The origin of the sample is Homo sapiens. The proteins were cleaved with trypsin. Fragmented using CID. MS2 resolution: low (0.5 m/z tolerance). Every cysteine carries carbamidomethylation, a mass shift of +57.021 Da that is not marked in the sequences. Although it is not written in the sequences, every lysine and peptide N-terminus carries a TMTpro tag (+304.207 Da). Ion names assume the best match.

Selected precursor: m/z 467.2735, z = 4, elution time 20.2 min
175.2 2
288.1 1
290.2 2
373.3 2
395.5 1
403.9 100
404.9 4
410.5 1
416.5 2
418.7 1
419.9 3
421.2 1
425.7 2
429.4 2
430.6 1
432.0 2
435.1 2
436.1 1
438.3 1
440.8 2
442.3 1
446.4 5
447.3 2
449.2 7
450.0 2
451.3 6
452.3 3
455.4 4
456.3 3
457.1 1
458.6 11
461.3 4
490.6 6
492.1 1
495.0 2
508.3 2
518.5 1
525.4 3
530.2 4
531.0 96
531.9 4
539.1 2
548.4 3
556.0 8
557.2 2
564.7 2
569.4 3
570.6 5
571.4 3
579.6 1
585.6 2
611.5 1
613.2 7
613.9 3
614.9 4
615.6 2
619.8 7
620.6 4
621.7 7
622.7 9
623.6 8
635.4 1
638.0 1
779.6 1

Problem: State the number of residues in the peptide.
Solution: Residue count: 15.

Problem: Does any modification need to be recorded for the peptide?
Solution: None to report.

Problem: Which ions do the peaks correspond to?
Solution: 403.9: y7^2; 531.0: b8^2; 614.9: b10^2; 525.4: y4; 508.3: y4-NH3; 175.2: y1

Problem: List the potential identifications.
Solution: RLAGEGGDPALPRPR (confidence 98%)

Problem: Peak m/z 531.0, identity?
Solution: Identity of m/z 531.0: b8^2 - the first 8 residues (RLAGEGGD), charge 2+.

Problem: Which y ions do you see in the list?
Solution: y1, y4 and y7.

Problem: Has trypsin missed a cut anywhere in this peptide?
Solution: 1, after R1.